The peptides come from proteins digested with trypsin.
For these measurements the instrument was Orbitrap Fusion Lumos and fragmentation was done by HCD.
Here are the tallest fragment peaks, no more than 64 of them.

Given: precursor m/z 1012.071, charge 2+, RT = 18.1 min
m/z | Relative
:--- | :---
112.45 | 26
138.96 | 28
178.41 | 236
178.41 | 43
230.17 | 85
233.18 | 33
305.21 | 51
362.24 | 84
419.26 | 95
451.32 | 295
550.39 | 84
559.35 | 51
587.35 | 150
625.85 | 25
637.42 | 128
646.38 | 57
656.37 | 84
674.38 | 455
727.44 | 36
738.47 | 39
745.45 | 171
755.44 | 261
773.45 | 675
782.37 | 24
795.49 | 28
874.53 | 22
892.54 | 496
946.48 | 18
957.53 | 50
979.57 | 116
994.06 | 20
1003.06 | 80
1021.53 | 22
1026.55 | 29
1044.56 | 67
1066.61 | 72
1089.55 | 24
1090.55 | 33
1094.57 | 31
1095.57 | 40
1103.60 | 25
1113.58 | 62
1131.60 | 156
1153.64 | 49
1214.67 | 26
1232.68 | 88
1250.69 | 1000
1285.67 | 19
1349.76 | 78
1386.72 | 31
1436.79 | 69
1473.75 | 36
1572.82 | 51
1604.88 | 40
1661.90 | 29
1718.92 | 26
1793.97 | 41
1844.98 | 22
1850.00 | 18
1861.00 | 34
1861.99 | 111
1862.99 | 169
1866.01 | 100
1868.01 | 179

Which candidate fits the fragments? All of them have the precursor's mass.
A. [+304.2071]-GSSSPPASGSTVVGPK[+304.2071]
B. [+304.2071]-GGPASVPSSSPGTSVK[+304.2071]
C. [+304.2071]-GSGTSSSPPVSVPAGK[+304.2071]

It is B, [+304.2071]-GGPASVPSSSPGTSVK[+304.2071].

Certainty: 99%
Ion assignments:
  451.32 y(1)
  550.39 y(2)
  637.42 y(3)
  738.47 y(4)
  795.49 y(5)
  892.54 y(6)
  979.57 y(7)
  1066.61 y(8)
  1153.64 y(9)
  1250.69 y(10)
  625.85 y(10) 2+
  1349.76 y(11)
  1436.79 y(12)
  1604.88 y(14)
  1661.90 y(15)
  362.24 b(1)
  419.26 b(2)
  587.35 b(4)
  674.38 b(5)
  773.45 b(6)
  957.53 b(8)
  1044.56 b(9)
  1131.60 b(10)
  1285.67 b(12)
  1386.72 b(13)
  1473.75 b(14)
  1572.82 b(15)
  874.53 y(6)-H2O
  1232.68 y(10)-H2O
  656.37 b(5)-H2O
  755.44 b(6)-H2O
  1026.55 b(9)-H2O
  1113.58 b(10)-H2O
  559.35 a(4)
  646.38 a(5)
  745.45 a(6)
  1103.60 a(10)
  1003.06 precursor-H2O 2+
  305.21 intact tag